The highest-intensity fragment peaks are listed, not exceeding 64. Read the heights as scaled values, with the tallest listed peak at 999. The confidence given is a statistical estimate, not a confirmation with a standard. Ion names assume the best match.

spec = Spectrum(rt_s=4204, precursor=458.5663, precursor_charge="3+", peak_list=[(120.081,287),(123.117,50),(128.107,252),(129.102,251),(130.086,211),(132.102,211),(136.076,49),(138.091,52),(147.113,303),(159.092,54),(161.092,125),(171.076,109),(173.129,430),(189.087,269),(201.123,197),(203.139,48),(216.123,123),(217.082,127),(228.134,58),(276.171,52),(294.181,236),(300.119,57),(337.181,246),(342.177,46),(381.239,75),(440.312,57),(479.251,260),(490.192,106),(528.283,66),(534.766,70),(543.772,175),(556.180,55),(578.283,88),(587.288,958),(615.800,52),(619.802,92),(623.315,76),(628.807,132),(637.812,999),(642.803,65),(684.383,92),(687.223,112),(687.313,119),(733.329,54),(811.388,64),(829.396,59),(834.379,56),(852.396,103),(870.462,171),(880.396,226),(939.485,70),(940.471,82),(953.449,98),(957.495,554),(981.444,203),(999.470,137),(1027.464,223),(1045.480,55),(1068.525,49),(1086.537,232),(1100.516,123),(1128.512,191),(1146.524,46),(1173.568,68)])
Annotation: 147.113 -> y1 +K, 294.181 -> y2 +F, 528.283 -> y4 +SF, 684.383 -> y5 +R, 870.462 -> y6 +W, 957.495 -> y7 +S, 479.251 -> y7²⁺, 1086.537 -> y8 +E, 543.772 -> y8²⁺, 1173.568 -> y9 +S, 587.288 -> y9²⁺, 637.812 -> y10²⁺ +T, 201.123 -> b2 +VT, 129.102 -> y1-H2O, 130.086 -> y1-NH3, 276.171 -> y2-H2O, 939.485 -> y7-H2O, 940.471 -> y7-NH3, 1068.525 -> y8-H2O, 534.766 -> y8-H2O²⁺, 578.283 -> y9-H2O²⁺, 628.807 -> y10-H2O²⁺, 173.129 -> a2, 161.092 -> int TS-CO, 171.076 -> int TS-H2O, 189.087 -> int TS, 217.082 -> int SE, 490.192 -> int SESW, 120.081 -> immonium F, 159.092 -> immonium W
Best hit: VTSESWRSFFK
Assignment confidence: 99%
Mods: none | Calculated mass: 1372.6776 Da | Precursor mass error: -0.3 ppm | Matched intensity: 66% | Bonds covered: 9 of 10 | Protein match: Serum amyloid A-4 protein (SAA4, P35542) | Neutral mass: 1372.677 Da | Order taken from the database: S8-F9

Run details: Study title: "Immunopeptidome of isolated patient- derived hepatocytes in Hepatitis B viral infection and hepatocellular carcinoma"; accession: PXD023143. Sample organism: Homo sapiens. Sample details: extract: HLA-I bound peptides (immunoprecipitation). Protease treatment was omitted before the peptides were measured. Acquisition details: instrument Orbitrap Fusion Lumos, fragmentation HCD.